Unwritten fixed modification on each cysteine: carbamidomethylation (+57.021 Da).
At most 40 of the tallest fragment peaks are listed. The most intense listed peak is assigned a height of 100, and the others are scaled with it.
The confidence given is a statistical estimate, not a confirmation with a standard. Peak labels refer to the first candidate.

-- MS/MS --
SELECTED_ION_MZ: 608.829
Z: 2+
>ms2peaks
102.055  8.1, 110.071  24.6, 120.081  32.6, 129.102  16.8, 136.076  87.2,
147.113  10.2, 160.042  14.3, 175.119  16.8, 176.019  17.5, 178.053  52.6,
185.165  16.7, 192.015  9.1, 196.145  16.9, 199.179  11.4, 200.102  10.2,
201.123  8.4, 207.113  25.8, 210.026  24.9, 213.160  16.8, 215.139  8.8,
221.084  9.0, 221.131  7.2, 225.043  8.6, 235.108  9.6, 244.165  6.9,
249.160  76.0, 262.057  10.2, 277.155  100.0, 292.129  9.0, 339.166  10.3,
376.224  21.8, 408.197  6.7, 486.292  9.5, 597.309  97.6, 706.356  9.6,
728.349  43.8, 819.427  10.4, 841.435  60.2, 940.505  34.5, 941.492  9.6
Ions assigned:
136.076  immonium Y
175.119  y1
185.165  int. LV-28
213.160  int. LV
249.160  a2
277.155  b2
376.224  b3
597.309  y5
728.349  y6
841.435  y7
940.505  y8
Hits:
- YLVLMPNNPR, probability 0.99
Formula: C55H89N15O14S
Calculated monoisotopic mass: 1215.6434 Da
Intensity explained: 58%
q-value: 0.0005
Observed mass: 1215.643 Da
Residues the ladder does not order: Y1-L2, P6-P9

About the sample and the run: The digestion used trypsin. For these measurements the instrument was Orbitrap Fusion. Peaks come from MaxQuant's processed lists, in which most multiply charged fragments are given as 1+.